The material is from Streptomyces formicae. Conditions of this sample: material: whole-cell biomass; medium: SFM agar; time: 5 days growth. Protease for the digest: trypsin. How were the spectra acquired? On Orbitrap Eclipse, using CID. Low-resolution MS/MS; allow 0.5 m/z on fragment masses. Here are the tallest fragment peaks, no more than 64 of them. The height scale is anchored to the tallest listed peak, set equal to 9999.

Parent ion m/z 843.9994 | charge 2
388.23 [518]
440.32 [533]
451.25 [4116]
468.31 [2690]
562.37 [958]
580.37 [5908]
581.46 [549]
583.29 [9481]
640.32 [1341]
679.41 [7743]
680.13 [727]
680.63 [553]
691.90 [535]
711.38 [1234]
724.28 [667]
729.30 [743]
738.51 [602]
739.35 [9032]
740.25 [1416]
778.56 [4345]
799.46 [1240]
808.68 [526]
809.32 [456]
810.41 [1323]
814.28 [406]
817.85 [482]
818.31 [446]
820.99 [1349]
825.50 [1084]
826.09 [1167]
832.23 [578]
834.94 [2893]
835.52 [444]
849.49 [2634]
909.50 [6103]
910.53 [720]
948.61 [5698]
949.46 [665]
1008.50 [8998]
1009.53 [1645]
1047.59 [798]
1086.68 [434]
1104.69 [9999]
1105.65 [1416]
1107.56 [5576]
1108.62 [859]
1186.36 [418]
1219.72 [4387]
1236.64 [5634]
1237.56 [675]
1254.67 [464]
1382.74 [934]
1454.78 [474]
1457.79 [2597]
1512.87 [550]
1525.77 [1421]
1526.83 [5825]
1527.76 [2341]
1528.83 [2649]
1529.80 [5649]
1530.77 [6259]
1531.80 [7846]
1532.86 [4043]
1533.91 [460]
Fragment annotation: 451.25 [y1] | 580.37 [y2] | 679.41 [y3] | 778.56 [y4] | 849.49 [y5] | 948.61 [y6] | 1047.59 [y7] | 1104.69 [y8] | 1219.72 [y9] | 468.31 [b1] | 583.29 [b2] | 640.32 [b3] | 739.35 [b4] | 909.50 [b6] | 1008.50 [b7] | 1107.56 [b8] | 1236.64 [b9] | 562.37 [y2-H2O] | 1086.68 [y8-H2O] | 440.32 [a1] | 711.38 [a4] | 810.41 [a5] | 834.94 [parent-H2O++] | 581.46 [y2 13C] | 740.25 [b4 13C] | 910.53 [b6 13C] | 949.46 [y6 13C] | 1009.53 [b7 13C] | 1105.65 [y8 13C] | 1108.62 [b8 13C] | 1237.56 [b9 13C]
First choice: (+304.21)-YDGVVAVVEK(+304.21)
Confidence: high
Mods: a TMTpro tag on the N-terminus and a TMTpro tag on K10 | Molecular formula: C65[13C]14H129N13[15N]4O22 | Calculated monoisotopic mass: 1685.9849 Da | Share of listed intensity explained: 67% | Backbone bonds with an ion: 9 of 9 | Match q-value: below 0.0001 | Precursor neutral mass: 1685.984 Da | Stretches of unproven order: none